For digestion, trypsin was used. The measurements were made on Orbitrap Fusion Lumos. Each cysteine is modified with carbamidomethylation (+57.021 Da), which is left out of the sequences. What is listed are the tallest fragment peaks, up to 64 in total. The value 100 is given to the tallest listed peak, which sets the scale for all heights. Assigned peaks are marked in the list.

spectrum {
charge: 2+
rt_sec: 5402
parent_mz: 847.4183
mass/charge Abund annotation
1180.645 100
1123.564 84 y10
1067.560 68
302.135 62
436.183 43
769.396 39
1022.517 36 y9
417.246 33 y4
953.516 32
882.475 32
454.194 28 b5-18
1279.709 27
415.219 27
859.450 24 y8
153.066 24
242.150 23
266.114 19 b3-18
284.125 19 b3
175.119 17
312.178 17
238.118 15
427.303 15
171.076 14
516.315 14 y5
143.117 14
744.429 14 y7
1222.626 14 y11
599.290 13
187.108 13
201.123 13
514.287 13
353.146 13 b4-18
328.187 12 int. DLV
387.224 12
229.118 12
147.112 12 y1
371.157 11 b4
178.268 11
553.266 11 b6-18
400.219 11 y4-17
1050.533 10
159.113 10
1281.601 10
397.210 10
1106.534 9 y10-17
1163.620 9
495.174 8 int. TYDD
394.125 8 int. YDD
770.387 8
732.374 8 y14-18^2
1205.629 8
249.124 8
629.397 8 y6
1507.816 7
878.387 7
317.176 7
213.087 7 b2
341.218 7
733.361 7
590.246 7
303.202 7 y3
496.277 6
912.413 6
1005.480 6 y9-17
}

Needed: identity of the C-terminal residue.
Lysine, i.e. K.

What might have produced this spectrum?
(-17.03)-QTASTVTYDDLVNGVK
Probability: 99%

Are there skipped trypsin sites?
Zero.

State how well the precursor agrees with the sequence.
With a calculated m/z of 847.4176, the error comes to +0.8 ppm.